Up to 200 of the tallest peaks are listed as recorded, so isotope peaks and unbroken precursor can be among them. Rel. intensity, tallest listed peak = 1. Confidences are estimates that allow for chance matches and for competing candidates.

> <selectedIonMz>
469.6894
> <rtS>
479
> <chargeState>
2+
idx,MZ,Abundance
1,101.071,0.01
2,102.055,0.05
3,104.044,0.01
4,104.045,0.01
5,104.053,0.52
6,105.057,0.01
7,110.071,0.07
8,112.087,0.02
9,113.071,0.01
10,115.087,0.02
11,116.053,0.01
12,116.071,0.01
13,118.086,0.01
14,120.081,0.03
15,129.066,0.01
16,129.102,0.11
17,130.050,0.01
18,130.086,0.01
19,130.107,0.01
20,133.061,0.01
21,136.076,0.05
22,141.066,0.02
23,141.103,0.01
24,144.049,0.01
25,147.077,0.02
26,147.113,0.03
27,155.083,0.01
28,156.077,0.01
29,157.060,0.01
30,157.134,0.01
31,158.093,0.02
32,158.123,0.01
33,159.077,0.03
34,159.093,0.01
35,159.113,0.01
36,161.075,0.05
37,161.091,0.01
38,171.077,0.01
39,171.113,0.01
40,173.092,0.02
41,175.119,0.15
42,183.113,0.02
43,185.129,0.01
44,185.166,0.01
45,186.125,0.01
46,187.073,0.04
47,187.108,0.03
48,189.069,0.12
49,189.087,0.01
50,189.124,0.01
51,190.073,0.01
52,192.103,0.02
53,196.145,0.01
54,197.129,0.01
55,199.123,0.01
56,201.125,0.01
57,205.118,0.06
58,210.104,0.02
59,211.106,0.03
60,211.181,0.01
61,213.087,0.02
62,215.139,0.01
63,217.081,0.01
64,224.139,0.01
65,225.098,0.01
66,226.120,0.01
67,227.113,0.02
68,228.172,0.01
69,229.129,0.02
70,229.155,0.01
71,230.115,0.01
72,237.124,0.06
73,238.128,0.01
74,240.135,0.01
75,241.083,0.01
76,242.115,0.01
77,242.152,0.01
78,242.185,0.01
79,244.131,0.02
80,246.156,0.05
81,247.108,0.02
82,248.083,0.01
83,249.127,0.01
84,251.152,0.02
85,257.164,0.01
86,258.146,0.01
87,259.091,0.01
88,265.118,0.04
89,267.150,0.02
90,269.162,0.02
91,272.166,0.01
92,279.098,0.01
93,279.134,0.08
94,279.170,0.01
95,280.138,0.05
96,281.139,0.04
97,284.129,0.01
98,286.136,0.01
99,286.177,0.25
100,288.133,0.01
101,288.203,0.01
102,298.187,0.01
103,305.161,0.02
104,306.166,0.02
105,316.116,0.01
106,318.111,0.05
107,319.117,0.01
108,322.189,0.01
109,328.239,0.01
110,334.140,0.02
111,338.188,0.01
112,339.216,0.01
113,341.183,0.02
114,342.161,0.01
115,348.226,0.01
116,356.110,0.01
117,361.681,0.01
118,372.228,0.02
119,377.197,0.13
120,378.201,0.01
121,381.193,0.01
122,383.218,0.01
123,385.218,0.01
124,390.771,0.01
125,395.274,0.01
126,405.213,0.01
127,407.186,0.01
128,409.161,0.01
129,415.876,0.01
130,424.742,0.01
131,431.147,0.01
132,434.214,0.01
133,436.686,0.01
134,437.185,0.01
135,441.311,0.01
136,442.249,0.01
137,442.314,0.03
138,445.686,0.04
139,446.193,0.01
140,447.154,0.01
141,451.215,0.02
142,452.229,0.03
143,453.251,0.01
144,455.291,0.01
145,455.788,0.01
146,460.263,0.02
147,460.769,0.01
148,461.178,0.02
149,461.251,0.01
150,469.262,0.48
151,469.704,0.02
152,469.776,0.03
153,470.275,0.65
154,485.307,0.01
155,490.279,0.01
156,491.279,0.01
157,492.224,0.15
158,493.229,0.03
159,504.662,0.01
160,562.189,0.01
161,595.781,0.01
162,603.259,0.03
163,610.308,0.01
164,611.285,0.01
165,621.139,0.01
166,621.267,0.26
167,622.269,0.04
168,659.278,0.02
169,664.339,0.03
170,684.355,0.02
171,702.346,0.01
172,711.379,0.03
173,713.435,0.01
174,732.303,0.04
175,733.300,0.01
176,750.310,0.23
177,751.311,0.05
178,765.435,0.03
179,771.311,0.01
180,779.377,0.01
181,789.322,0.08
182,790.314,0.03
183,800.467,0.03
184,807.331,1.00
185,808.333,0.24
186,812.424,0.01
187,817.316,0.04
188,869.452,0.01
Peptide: MGEEDMAR [99%]
Modified residues: none
Intensity explained: 48%
Cleavages seen: 7 of 7
Precursor neutral mass: 937.364 Da
Termini: one end was not made by the enzyme
Peaks accounted for:
102.055	imm E
104.053	imm M
105.057	imm M isotope
112.087	imm R-NH3
158.093	y1-NH3
159.077	internal GE-CO
161.075	a2
175.119	y1
187.073	internal GE
189.069	b2
190.073	b2 isotope
229.129	y2-NH3
241.083	internal EE-H2O
246.156	y2
259.091	internal EE
316.116	internal GEE
318.111	b3
319.117	b3 isotope
377.197	y3
378.201	y3 isotope
447.154	b4
461.178	prec-NH3^2
492.224	y4
493.229	y4 isotope
603.259	y5-H2O
621.267	y5
622.269	y5 isotope
732.303	y6-H2O
733.300	y6-H2O isotope
750.310	y6
751.311	y6 isotope
789.322	y7-H2O
807.331	y7
808.333	y7 isotope

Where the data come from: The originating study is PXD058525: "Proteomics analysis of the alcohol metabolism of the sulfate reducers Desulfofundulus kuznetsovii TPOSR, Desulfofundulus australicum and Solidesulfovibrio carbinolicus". Enzyme: trypsin. Fragmentation was carried out by HCD, with Orbitrap Exploris 480 as the instrument.